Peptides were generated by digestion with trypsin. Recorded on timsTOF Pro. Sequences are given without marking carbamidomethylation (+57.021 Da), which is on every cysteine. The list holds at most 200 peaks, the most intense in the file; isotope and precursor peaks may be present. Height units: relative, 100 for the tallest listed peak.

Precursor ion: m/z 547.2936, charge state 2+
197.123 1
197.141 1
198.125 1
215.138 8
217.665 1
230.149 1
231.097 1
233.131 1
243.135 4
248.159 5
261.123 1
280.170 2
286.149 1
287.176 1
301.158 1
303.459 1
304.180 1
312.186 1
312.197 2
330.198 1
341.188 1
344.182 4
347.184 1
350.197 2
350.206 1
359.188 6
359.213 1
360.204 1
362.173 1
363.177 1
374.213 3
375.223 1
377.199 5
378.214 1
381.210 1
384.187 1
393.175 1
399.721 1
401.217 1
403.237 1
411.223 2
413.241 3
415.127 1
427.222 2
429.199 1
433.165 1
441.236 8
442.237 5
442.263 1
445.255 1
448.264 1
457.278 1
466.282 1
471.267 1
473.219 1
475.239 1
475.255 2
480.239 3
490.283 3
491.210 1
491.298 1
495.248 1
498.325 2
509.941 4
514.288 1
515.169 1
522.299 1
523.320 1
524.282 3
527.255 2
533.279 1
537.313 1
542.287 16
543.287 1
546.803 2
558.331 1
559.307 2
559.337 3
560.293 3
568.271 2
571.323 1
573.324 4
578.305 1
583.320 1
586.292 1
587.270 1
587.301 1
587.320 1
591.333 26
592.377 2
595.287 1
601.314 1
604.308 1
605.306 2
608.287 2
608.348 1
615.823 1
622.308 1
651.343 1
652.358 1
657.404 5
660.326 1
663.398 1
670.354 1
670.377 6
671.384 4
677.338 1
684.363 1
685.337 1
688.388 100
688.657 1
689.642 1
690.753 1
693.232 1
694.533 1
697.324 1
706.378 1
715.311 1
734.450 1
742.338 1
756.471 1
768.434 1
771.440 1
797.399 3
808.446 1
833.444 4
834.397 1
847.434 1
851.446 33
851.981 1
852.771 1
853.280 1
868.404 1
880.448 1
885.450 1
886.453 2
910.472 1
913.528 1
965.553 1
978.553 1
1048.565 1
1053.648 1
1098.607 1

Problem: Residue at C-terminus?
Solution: K = lysine.

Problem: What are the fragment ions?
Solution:
248.159	y2 +TK
377.199	y3 +E
490.283	y4 +L
591.333	y5 +T
688.388	y6 +P
851.446	y7 +Y
243.135	b2 +EL
604.308	b5 +YPT
230.149	y2-H2O
359.188	y3-H2O
573.324	y5-H2O
670.377	y6-H2O
833.444	y7-H2O
586.292	b5-H2O
215.138	a2
231.097	int ET
261.123	int YP
344.182	int TLE
475.255	int LYPT
671.384	y6-H2O M+1

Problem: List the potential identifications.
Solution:
- ELYPTLETK | almost certain, 99%
Probably mixed in: LRGDVEGSAVVLAAGAR, 3+, precursor 547.64. Ions: y4 374.213, b4 442.237, y6 558.331, y7 657.404, y8 756.471